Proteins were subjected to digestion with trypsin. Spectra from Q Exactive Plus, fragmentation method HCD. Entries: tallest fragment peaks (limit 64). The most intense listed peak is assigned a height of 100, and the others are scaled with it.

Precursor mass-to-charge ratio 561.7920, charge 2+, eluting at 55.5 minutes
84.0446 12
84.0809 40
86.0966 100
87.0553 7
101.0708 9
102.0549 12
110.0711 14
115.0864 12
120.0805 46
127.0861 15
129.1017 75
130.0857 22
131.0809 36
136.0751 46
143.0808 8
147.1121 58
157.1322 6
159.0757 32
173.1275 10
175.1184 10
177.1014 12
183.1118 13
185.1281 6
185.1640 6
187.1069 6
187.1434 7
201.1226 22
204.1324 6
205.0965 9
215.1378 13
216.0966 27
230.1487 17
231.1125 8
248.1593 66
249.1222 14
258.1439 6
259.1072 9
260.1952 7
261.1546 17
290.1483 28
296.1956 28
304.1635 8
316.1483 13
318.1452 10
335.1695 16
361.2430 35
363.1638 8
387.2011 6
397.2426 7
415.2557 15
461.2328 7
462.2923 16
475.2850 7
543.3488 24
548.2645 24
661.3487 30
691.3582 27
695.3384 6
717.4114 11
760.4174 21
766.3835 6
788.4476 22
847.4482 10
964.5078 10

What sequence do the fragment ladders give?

The precursor appears at m/z 561.7920 with charge 2+; its neutral mass is 1121.569 Da.

The y ions, taken from the C-terminus, build up from water plus a proton (19.018):
y1 147.1121: +128.0943 = K
y2 261.1546: +114.0425 = N
y4 461.2328: +200.0782 = a mass that would fit A + E
y5 548.2645: +87.0317 = S
y6 661.3487: +113.0842 = L/I
y7 760.4174: +99.0687 = V
y9 964.5078: +204.0904 = a mass that would fit F + G
The whole peptide (MH+) lies 158.07 above the last y ion, matching a mass that would fit A + S, or G + T

b-ion series, N-terminus onward, starting at 1.007 (a proton):
b2 159.0757: +158.0684 = a mass that would fit A + S, or G + T
b3 216.0966: +57.0209 = G
b4 363.1638: +147.0672 = F

The steps fix [158.0684 Da]GFVLS[200.0782 Da]NK, where a mass stands for residues that they leave open. Mass does not tell L from I, so L stands for either.

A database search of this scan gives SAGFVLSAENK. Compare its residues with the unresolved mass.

158.0684 = SA (calculated 158.069)
200.0782 = AE (calculated 200.080)
Calculated mass 1121.572 Da; observed 1121.569 Da.

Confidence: 99%
Fragment annotation:
- 84.0446: imm E-H2O
- 84.0809: imm K-NH3
- 86.0966: imm L/I
- 87.0553: imm N
- 102.0549: imm E
- 120.0805: imm F
- 129.1017: y1-H2O
- 130.0857: y1-NH3
- 131.0809: a2
- 147.1121: y1
- 159.0757: b2
- 216.0966: b3
- 261.1546: y2
- 304.1635: internal GFV
- 335.1695: a4
- 363.1638: b4
- 461.2328: y4
- 548.2645: y5
- 661.3487: y6
- 760.4174: y7
- 964.5078: y9